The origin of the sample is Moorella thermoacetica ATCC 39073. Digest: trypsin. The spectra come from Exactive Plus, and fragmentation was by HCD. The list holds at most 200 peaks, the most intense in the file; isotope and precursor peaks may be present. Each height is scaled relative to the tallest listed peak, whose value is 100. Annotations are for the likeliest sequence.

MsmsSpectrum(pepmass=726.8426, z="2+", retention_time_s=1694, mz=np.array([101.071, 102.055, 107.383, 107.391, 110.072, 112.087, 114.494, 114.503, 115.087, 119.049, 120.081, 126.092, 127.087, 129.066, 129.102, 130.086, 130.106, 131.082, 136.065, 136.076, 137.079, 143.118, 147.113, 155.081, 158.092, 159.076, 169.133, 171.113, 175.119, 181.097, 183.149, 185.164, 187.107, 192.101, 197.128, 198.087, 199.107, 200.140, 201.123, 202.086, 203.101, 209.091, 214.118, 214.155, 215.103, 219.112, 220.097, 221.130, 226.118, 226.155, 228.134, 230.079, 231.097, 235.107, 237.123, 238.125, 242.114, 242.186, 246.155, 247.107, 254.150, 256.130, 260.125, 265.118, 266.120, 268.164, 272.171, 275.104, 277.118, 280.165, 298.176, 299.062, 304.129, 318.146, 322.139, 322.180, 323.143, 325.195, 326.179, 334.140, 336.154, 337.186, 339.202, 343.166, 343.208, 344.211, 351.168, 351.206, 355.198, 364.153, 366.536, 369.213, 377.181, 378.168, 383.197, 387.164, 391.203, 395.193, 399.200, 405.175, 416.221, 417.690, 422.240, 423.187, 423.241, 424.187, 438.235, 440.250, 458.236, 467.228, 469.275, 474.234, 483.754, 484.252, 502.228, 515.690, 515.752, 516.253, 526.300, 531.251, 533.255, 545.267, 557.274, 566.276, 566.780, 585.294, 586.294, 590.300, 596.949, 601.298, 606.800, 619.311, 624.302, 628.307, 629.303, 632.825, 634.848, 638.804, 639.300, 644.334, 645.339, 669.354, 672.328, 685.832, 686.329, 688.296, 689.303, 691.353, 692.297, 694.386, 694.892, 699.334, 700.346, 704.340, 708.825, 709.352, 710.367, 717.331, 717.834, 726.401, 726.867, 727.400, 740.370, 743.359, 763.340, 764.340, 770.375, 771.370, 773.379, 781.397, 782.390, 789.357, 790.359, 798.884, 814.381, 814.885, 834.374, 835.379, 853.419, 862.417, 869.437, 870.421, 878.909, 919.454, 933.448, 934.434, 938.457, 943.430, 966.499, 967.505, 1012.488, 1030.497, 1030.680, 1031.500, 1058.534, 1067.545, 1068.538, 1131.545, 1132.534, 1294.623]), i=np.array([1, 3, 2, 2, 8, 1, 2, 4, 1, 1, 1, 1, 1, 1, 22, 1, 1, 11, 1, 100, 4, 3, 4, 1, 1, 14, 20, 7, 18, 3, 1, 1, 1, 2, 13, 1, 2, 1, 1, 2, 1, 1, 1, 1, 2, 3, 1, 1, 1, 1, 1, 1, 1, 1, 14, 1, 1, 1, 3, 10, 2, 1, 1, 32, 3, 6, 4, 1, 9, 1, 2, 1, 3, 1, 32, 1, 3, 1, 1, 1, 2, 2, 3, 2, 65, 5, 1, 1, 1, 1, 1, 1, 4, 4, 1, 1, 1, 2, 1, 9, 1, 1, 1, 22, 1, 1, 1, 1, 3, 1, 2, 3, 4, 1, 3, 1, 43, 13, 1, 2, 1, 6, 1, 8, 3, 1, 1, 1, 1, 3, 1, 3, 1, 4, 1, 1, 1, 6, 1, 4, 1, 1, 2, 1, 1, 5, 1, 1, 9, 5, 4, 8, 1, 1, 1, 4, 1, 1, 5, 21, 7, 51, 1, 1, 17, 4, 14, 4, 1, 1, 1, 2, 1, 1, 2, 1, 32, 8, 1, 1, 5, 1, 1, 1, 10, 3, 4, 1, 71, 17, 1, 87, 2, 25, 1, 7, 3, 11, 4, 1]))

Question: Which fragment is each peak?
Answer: 175.119 = y1 +R, 246.155 = y2 +A, 343.208 = y3 +P, 458.236 = y4 +D, 545.267 = y5 +S, 692.297 = y6 +M[Oxidation], 763.340 = y7 +A, 834.374 = y8 +A, 417.690 = y8^2, 933.448 = y9 +V, 467.228 = y9^2, 1030.497 = y10 +P, 515.752 = y10^2, 1131.545 = y11 +T, 566.276 = y11^2, 159.076 = b2 +SA, 322.139 = b3 +Y, 423.187 = b4 +T, 619.311 = b6 +PV, 158.092 = y1-17, 326.179 = y3-17, 628.307 = y6-64, 770.375 = y8-64, 966.499 = y10-64, 1012.488 = y10-18, 483.754 = y10-64^2, 1067.545 = y11-64, 557.274 = y11-18^2, 638.804 = y12-18^2, 304.129 = b3-18, 405.175 = b4-18, 502.228 = b5-18, 601.298 = b6-18, 672.328 = b7-18, 131.082 = a2, 395.193 = a4, 717.834 = p-18^2, 143.118 = internal-VA-28, 169.133 = internal-PV-28, 171.113 = internal-VA, 181.097 = internal-TP-18, 197.128 = internal-PV, 199.107 = internal-TP, 235.107 = internal-AY, 237.123 = internal-YT-28, 247.107 = internal-YT-18, 265.118 = internal-YT, 268.164 = internal-PVA, 280.165 = internal-TPV-18, 298.176 = internal-TPV, 318.146 = internal-AYT-18, 336.154 = internal-AYT, 339.202 = internal-PVAA, 369.213 = internal-TPVA, 112.087 = immonium R-17, 136.076 = immonium Y, 137.079 = immonium Y+i, 238.125 = internal-YT-28+i, 266.120 = internal-YT+i, 323.143 = b3+i, 344.211 = y3+i, 424.187 = b4+i, 484.252 = y10-64^2+i, 516.253 = y10^2+i, 566.780 = y11^2+i, 764.340 = y7+i, 835.379 = y8+i, 967.505 = y10-64+i, 1031.500 = y10+i

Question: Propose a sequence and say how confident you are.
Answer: SAYTPVAAM[Oxidation]SDPAR, 0.99

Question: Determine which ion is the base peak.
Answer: m/z 136.076: immonium Y, the immonium ion of tyrosine.

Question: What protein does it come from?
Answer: GMP synthase [glutamine-hydrolyzing] (guaA, Q2RGP2), residues 154 to 167 (not unique: other genes encoding it, 1).

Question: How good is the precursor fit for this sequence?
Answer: That is an error of -0.6 ppm, since the calculated m/z is 726.8430.